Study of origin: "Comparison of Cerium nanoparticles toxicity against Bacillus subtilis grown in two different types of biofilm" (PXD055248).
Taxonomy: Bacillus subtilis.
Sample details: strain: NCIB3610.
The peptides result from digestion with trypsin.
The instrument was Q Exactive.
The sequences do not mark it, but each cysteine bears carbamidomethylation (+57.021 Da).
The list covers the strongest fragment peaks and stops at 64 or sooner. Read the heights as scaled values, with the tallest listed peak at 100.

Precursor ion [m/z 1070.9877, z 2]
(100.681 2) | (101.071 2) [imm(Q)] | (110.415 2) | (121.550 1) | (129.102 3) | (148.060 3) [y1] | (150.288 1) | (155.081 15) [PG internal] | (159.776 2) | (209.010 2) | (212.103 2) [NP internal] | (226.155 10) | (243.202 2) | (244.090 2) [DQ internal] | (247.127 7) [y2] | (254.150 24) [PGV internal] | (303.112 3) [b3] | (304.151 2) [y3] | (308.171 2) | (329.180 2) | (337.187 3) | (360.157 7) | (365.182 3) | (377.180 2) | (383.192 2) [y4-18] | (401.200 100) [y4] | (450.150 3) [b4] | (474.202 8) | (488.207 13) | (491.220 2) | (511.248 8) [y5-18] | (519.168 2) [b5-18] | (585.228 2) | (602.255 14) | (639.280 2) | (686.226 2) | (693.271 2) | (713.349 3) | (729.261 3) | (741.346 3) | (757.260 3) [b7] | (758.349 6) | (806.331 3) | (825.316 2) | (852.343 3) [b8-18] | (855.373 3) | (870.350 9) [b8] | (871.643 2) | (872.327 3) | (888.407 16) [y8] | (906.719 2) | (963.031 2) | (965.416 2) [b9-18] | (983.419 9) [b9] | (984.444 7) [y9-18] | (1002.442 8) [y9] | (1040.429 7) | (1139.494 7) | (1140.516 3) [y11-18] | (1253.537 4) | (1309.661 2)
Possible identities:
1. ACAM(+15.99)SGYLLGVNPFDQPGVE - 99%
Modifications: oxidation on M4; Chemical formula: C93H141N23O31S2; Mass error: +0.1 ppm; Intensity explained: 63%; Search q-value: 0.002; Protein match: Glucose-6-phosphate isomerase (pgi, P80860); Location: 403-422; Species: Bacillus subtilis; Observed mass: 2139.961 Da; Specificity: one end was not made by the enzyme; Residues the ladder does not order: A1-A3, S5-Y7, G10-V11, P13-Q16